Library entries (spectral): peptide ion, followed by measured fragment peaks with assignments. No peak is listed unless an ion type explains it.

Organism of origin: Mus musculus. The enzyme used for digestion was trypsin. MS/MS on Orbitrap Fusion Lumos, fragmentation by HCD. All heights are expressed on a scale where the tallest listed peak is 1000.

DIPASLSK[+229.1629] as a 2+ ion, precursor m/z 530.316
141.102 -- 348 (int PA-CO)
159.077 -- 13 (int AS)
169.097 -- 285 (int PA)
201.124 -- 286 (a2)
229.118 -- 30 (b2)
230.170 -- 141 (whole tag)
238.119 -- 130 (int PAS-H2O)
256.129 -- 225 (int PAS)
323.209 -- 58 (y4-H2O²⁺)
326.171 -- 18 (b3)
358.730 -- 18 (y5-H2O²⁺)
369.214 -- 13 (int IPAS)
376.276 -- 248 (y1)
407.256 -- 44 (y6-H2O²⁺)
416.261 -- 51 (y6²⁺)
445.298 -- 20 (y2-H2O)
463.308 -- 818 (y2)
466.230 -- 11 (b5-H2O)
558.381 -- 12 (y3-H2O)
576.392 -- 305 (y3)
645.414 -- 58 (y4-H2O)
663.424 -- 1000 (y4)
716.450 -- 60 (y5-H2O)
734.461 -- 590 (y5)
813.502 -- 14 (y6-H2O)
831.513 -- 202 (y6)
Confidence in the match: 99%

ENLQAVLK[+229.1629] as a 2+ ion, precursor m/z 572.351
200.103 -- 40 (int QA)
200.139 -- 39 (int NL-CO)
216.098 -- 51 (a2)
226.082 -- 292 (b2-H2O)
227.066 -- 34 (b2-NH3)
228.134 -- 21 (int NL)
230.170 -- 219 (whole tag)
242.150 -- 144 (int LQ)
244.093 -- 426 (b2)
299.172 -- 37 (int QAV)
313.187 -- 51 (int LQA)
339.166 -- 212 (b3-H2O)
340.150 -- 29 (b3-NH3)
356.193 -- 65 (int NLQ)
357.177 -- 72 (b3)
376.276 -- 748 (y1)
427.229 -- 18 (int NLQA)
467.225 -- 69 (b4-H2O)
468.208 -- 20 (b4-NH3)
489.360 -- 1000 (y2)
538.262 -- 48 (b5-H2O)
539.246 -- 31 (b5-NH3)
556.272 -- 29 (b5)
588.428 -- 598 (y3)
659.465 -- 843 (y4)
770.497 -- 181 (y5-NH3)
787.523 -- 210 (y5)
900.608 -- 48 (y6)
Confidence in the match: 99%

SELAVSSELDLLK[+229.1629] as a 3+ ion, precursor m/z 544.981
143.118 -- 28 (int AV-CO)
157.134 -- 36 (int LA-CO)
171.113 -- 31 (int AV)
185.128 -- 39 (int LA)
187.108 -- 20 (int VS)
189.087 -- 169 (a2)
199.071 -- 25 (b2-H2O)
201.123 -- 82 (int LD-CO)
215.140 -- 19 (int EL-CO)
217.082 -- 366 (b2)
225.123 -- 21 (int EL-H2O)
229.118 -- 42 (int LD)
230.170 -- 141 (whole tag)
243.134 -- 24 (int EL)
258.145 -- 23 (int AVS)
284.197 -- 20 (int LAV)
286.103 -- 85 (int SSE-H2O)
304.114 -- 55 (int SSE)
312.156 -- 42 (b3-H2O)
330.166 -- 235 (b3)
340.150 -- 32 (int ELD-H2O)
358.162 -- 21 (int ELD)
373.208 -- 21 (a4)
376.276 -- 1000 (y1)
383.192 -- 58 (b4-H2O)
401.203 -- 180 (b4)
417.197 -- 26 (int SSEL)
445.194 -- 24 (int SELD)
472.276 -- 37 (a5)
482.261 -- 36 (b5-H2O)
489.360 -- 672 (y2)
500.271 -- 59 (b5)
587.304 -- 27 (b6)
602.444 -- 172 (y3)
717.470 -- 196 (y4)
830.554 -- 43 (y5)
Confidence in the match: 99%

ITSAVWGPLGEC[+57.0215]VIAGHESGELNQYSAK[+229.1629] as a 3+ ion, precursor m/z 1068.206
155.081 -- 124 (int GP)
159.076 -- 142 (int SA)
159.092 -- 493 (immonium W)
187.144 -- 263 (a2)
197.128 -- 208 (b2-H2O)
215.139 -- 421 (b2)
230.170 -- 445 (whole tag)
242.113 -- 681 (int TSA-H2O)
244.108 -- 157 (int WG)
258.145 -- 154 (int SAV)
260.124 -- 435 (int TSA)
268.166 -- 208 (int GPL)
284.161 -- 703 (b3-H2O)
347.102 -- 246 (int GEC[+57.0215])
355.198 -- 625 (b4-H2O)
359.193 -- 593 (int TSAV)
373.209 -- 253 (b4)
376.276 -- 770 (y1)
397.208 -- 264 (int PLGE)
444.282 -- 155 (a5)
446.170 -- 137 (int GEC[+57.0215]V)
447.313 -- 531 (y2)
472.277 -- 128 (b5)
534.345 -- 1000 (y3)
557.239 -- 198 (int PLGEC[+57.0215])
656.307 -- 221 (int PLGEC[+57.0215]V)
697.409 -- 919 (y4)
715.377 -- 144 (b7)
808.443 -- 157 (y5-NH3)
825.466 -- 493 (y5)
922.483 -- 126 (y6-NH3)
939.510 -- 783 (y6)
1052.594 -- 514 (y7)
1181.636 -- 148 (y8)
1238.657 -- 437 (y9)
1244.619 -- 176 (y21²⁺)
1245.121 -- 331 (y21²⁺ 13C)
1308.666 -- 123 (y10-NH3)
1325.689 -- 799 (y10)
1437.711 -- 132 (y11-NH3)
1454.732 -- 586 (y11)
1591.790 -- 347 (y12)
1648.812 -- 609 (y13)
1719.848 -- 575 (y14)
1832.934 -- 289 (y15)
Confidence in the match: 99%

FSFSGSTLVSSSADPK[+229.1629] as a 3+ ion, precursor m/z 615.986
120.081 -- 191 (immonium F)
147.076 -- 18 (int SS-CO)
157.061 -- 18 (int SS-H2O)
159.076 -- 27 (int SA)
175.071 -- 20 (int SS)
187.107 -- 11 (int VS)
207.113 -- 68 (a2)
215.139 -- 11 (int TL)
217.097 -- 15 (b2-H2O)
230.170 -- 123 (whole tag)
235.108 -- 51 (b2)
237.168 -- 127 (y2²⁺)
274.103 -- 35 (int SAD)
361.135 -- 15 (int SSAD)
364.166 -- 12 (b3-H2O)
376.276 -- 228 (y1)
379.161 -- 15 (int SFSG)
473.328 -- 1000 (y2)
588.356 -- 81 (y3)
659.393 -- 34 (y4)
696.298 -- 40 (b7-H2O)
746.424 -- 28 (y5)
809.383 -- 46 (b8-H2O)
827.392 -- 26 (b8)
833.456 -- 23 (y6)
920.488 -- 49 (y7)
Confidence in the match: 99%

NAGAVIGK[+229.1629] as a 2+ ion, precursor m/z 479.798
158.092 -- 317 (a2)
169.061 -- 129 (b2-NH3)
186.087 -- 831 (b2)
200.103 -- 78 (int AGA)
225.098 -- 37 (b3-H2O)
226.082 -- 108 (b3-NH3)
228.134 -- 55 (int GAV)
230.170 -- 416 (whole tag)
243.109 -- 568 (b3)
286.151 -- 56 (a4)
297.120 -- 130 (b4-NH3)
314.146 -- 336 (b4)
376.276 -- 485 (y1)
396.188 -- 30 (b5-NH3)
433.297 -- 1000 (y2)
546.381 -- 724 (y3)
645.450 -- 208 (y4)
716.485 -- 40 (y5)
773.507 -- 58 (y6)
Confidence in the match: 99%